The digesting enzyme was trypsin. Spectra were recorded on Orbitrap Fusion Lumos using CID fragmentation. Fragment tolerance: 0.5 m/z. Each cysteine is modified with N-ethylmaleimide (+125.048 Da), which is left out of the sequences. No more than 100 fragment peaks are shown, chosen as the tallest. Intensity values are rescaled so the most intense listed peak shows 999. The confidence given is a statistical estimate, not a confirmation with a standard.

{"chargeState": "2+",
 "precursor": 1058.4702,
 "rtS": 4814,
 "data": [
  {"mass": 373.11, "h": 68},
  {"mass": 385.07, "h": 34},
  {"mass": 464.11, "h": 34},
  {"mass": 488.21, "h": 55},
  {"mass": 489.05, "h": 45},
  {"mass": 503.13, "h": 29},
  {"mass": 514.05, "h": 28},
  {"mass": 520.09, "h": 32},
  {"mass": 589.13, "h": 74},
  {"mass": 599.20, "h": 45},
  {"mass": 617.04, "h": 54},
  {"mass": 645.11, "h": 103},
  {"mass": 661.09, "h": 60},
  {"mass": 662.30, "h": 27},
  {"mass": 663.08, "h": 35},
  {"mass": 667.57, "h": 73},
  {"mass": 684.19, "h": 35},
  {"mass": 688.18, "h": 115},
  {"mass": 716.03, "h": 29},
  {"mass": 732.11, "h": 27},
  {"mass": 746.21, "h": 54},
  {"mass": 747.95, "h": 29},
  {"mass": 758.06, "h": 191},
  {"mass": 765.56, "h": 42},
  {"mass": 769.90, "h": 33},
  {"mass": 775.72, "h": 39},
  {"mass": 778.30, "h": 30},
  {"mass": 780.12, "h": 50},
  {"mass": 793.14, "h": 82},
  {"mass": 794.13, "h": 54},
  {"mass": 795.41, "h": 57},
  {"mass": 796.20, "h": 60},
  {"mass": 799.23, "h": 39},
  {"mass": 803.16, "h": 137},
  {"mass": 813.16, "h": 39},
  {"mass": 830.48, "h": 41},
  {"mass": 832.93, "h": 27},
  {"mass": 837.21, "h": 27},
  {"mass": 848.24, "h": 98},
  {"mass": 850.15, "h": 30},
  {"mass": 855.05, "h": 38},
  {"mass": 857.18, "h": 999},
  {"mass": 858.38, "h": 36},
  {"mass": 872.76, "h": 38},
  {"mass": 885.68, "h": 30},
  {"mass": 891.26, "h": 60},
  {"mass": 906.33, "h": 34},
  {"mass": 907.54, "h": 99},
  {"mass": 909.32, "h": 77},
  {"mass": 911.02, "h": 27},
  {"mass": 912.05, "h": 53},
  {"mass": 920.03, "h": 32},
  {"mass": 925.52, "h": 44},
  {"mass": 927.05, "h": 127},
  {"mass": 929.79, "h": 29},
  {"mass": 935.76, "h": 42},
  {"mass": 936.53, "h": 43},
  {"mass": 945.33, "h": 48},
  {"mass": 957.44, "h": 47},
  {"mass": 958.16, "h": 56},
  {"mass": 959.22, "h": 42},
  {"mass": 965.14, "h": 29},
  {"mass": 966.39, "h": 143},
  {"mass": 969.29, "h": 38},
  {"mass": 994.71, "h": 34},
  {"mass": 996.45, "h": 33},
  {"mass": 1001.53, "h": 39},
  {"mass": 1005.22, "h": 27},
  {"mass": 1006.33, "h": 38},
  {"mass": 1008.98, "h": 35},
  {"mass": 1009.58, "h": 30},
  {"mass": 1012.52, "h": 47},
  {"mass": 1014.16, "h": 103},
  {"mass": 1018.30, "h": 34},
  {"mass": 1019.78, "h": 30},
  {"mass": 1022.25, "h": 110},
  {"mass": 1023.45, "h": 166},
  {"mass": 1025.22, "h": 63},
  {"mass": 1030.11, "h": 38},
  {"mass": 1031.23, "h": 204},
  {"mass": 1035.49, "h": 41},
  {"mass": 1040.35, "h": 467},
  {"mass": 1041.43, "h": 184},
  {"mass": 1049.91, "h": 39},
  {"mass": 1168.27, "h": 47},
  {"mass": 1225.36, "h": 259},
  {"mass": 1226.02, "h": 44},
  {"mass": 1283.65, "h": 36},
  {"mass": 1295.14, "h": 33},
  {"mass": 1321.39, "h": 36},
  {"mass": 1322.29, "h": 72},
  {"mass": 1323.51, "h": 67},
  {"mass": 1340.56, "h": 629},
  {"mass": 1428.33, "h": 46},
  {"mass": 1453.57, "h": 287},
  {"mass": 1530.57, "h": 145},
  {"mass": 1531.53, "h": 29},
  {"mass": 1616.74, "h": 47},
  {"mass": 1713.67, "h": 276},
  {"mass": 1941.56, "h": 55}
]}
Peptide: EDGTPYIDGDSYDVTDVVR
Confidence in the match: near certain, 99%
Other contenders: none in contention
Chemical formula: C90H134N22O37
Monoisotopic mass: 2114.9280 Da
Error: -1.0 ppm
Explained intensity: 47%
Backbone bonds with an ion: 14 of 18
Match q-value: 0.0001
Precursor neutral mass: 2114.926 Da
Order taken from the database: E1-G3, D10-S11
Ions assigned: y3 at 373.11, y4 at 488.21, y5 at 589.13, y6 at 688.18, y7 at 803.16, y8 at 966.39, y10 at 1168.27, y11 at 1225.36, y12 at 1340.56, y13 at 1453.57, y14 at 1616.74, y15 at 1713.67, y15^2+ at 857.18, y16^2+ at 907.54, b6 at 663.08, b8 at 891.26, b13 at 1428.33, b18 at 1941.56, y15-H2O^2+ at 848.24, b4-H2O at 385.07, b6-H2O at 645.11, b7-H2O at 758.06